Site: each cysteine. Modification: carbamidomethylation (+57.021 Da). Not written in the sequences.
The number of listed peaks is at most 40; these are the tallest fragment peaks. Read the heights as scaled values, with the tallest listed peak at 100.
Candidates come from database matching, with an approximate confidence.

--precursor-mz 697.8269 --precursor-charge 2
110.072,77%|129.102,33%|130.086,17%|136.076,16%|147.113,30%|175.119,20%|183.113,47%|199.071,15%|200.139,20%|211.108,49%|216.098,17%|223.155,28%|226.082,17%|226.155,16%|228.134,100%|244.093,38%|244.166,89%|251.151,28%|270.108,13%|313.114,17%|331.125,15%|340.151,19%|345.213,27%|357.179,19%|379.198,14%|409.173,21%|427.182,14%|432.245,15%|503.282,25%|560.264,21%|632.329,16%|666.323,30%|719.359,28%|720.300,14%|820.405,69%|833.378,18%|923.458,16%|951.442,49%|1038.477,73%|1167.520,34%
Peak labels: 147.113 (y(1)); 244.166 (y(2)); 345.213 (y(3)); 432.245 (y(4)); 503.282 (y(5)); 632.329 (y(6)); 719.359 (y(7)); 820.405 (y(8)); 951.442 (y(9)); 1038.477 (y(10)); 1167.520 (y(11)); 228.134 (b(2)); 357.179 (b(3)); 129.102 (y(1)-H2O); 130.086 (y(1)-NH3); 226.155 (y(2)-H2O); 211.108 (b(2)-NH3); 340.151 (b(3)-NH3); 427.182 (b(4)-NH3); 200.139 (a(2)); 216.098 (internal NE-CO); 226.082 (internal NE-H2O); 244.093 (internal NE); 313.114 (internal NES-H2O); 331.125 (internal NES)
Peptide: LNESMTSEASTPK 99%
Chemical formula: C56H95N15O24S
Calculated monoisotopic mass: 1393.6395 Da
Error: -0.2 ppm
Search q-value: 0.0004
Neutral mass: 1393.639 Da
Residues whose order the peaks leave open: L1-N2

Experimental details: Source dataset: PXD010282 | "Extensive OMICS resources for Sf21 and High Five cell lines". Organisms in this study: Spodoptera frugiperda and Trichoplusia ni. Recorded for this sample: strain: Sf21; material: cells; extract: tryptic peptides, high pH reversed-phase prefractionated; method: MaxQuant Andromeda peak list, HCD FTMS. Digestion enzyme: trypsin. Fragment peaks have been charge-reduced to 1+ wherever their charge could be determined.